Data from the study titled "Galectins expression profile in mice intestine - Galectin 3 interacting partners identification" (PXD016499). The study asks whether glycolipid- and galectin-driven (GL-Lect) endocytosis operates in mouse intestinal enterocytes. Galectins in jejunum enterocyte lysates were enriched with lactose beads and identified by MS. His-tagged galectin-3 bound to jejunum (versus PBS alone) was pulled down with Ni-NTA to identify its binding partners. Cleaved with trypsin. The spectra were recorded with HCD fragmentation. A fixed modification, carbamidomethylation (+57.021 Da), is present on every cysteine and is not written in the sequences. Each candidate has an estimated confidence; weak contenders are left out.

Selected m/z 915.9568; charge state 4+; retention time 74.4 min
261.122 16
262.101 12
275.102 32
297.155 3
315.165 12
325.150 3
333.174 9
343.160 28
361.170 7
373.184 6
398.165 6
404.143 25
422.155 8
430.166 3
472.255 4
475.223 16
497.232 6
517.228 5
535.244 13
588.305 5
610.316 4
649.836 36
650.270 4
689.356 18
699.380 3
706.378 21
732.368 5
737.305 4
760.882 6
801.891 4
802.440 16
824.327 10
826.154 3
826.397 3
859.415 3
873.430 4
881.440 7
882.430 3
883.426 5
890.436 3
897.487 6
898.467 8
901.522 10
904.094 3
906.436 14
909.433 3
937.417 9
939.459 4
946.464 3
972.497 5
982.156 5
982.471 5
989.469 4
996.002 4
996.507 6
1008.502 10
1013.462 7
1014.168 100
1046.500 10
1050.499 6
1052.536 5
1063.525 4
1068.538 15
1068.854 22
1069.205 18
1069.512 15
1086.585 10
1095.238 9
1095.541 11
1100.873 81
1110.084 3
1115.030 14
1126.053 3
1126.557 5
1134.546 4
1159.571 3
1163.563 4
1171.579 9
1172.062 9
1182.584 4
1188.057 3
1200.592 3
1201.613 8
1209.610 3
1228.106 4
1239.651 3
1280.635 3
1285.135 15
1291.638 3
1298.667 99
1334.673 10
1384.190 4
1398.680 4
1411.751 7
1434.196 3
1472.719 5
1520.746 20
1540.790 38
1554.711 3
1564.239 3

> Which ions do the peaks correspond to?
535.24 (y5), 650.27 (y6 +D), 737.31 (y7 +S), 824.33 (y8 +S), 937.42 (y9 +L), 1050.50 (y10 +L), 1163.56 (y11 +I), 1291.64 (y12 +Q), 881.44 (y16++), 989.47 (y18++ +SE), 1046.50 (y19++ +N), 1115.03 (y20++ +H), 1171.58 (y21++ +L), 1228.11 (y22++ +L), 1285.14 (y23++ +N), 1334.67 (y24++ +V), 1398.68 (y25++ +Q), 1520.75 (y27++ +PF), 1014.17 (y27+++), 1068.54 (y28+++ +Y), 1100.87 (y29+++ +P), 262.10 (b3 +SSS), 361.17 (b4 +V), 1095.54 (b30+++), 517.23 (y5-H2O), 343.16 (b4-H2O), 333.17 (a4), 373.18 (internal PFQ), 472.26 (internal PFQV), 699.38 (internal PFQVNL), 732.37 (internal PYPFQV)

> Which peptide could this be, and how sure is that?
SSSVPYPFQVNLLHNSEGRQEQILLSSDSASDR
Confidence: 99%
Runners-up: nothing close

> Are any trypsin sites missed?
1 found, after R19.

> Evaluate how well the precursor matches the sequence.
Error +4.5 ppm vs. calculated m/z 915.9527.